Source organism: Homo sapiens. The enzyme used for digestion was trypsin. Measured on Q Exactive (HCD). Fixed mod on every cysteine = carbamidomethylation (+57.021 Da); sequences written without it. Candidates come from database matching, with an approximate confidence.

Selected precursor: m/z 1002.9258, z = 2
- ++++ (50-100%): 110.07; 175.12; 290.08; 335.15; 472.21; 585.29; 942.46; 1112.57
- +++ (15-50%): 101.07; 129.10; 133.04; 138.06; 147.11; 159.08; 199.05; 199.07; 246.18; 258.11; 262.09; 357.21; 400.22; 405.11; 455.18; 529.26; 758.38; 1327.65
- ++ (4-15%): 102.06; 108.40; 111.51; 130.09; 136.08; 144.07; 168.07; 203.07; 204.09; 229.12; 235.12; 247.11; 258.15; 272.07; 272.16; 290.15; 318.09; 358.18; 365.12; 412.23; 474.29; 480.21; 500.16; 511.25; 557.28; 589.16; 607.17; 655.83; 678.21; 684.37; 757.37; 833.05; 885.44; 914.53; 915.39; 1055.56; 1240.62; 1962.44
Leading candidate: CEDSDASQGLGSNVIHCR
Probability correct: 99%
Mods: only the fixed ones
Molecular formula: C77H125N27O32S2
Theoretical neutral mass: 2003.8425 Da
Mass error: -2.7 ppm
Matched intensity: 66%
Bonds covered: 15 of 17
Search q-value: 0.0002
Protein: Pappalysin-1 (PAPPA, Q13219)
Taxon: Homo sapiens
Annotated peaks: 472.21 y3, 110.07 Imm-H, 942.46 y8, 175.12 y1, 585.29 y4, 335.15 y2, 1112.57 y10, 290.08 b2, 262.09 a2, 133.04 a1, 405.11 b3, 1327.65 y12, 455.18 y3-NH3, 101.07 Imm-Q, 159.08 internal-AS, 757.37 y14 2+, 272.07 b2-H2O, 589.16 b5-H2O, 318.09 internal-DSD, 258.15 internal-LGS, 885.44 y7, 1240.62 y11, 607.17 b5, 678.21 b6, 684.37 y5, 102.06 Imm-E, 203.07 internal-DS, 1055.56 y9, 655.83 y12-NH3 2+